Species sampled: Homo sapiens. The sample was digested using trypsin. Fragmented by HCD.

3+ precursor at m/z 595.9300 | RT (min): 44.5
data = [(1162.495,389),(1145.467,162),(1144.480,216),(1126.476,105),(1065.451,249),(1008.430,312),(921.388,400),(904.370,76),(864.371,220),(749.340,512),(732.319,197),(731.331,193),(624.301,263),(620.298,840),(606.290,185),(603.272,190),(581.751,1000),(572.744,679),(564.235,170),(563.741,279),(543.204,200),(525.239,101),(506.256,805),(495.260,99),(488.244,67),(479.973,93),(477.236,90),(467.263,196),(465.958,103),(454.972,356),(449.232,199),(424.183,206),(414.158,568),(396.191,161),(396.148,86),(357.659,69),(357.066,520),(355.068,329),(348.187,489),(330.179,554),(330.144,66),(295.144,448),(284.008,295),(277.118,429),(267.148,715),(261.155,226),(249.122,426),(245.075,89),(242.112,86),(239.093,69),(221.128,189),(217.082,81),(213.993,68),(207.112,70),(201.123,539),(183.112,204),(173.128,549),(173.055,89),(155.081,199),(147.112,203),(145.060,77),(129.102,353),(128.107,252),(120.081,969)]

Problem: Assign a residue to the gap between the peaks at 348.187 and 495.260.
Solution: The match is phenylalanine (F): gap 147.073, residue mass 147.068.

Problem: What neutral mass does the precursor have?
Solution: Mass (neutral) 1784.768 Da, computed as (m/z − 1.00728) × 3.

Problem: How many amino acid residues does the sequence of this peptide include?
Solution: 17 amino acid residues.

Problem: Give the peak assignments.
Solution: immonium F 120.081; y1-H2O+ 129.102; int(GS) 145.060; y1+ 147.112; int(PG) 155.081; int(GD) 173.055; a2+ 173.128; b2-H2O+ 183.112; b2+ 201.123; int(DE-CO) 217.082; int(TF-CO) 221.128; int(PGS) 242.112; int(DE) 245.075; int(TF) 249.122; y2+ 261.155; int(FF-CO) 267.148; int(FE) 277.118; int(FF) 295.144; b3-H2O+ 330.179; b3+ 348.187; int(TFF) 396.191; int(PGSGD) 414.158; int(FFE) 424.183; y4+ 449.232; a4+ 467.263; y5-H2O+ 488.244; b4+ 495.260; y5+ 506.256; int(PGSGDE) 543.204; y12-H2O++ 572.744; y12++ 581.751; y6-NH3+ 603.272; b5-H2O+ 606.290; y6+ 620.298; b5+ 624.301; y7-H2O+ 731.331; y7-NH3+ 732.319; y7+ 749.340; y8+ 864.371; y9-NH3+ 904.370; y9+ 921.388; y10+ 1008.430; y11+ 1065.451; y12-H2O+ 1144.480; y12-NH3+ 1145.467; y12+ 1162.495

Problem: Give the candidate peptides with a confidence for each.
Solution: VTFFEPGSGDENGTSNK (prob. 90%)

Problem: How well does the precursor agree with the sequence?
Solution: We calculate m/z 595.9357, so the error is -9.6 ppm.

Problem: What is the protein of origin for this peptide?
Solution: Double-stranded RNA-binding protein Staufen homolog 1 (STAU1, O95793), residues 383 to 399.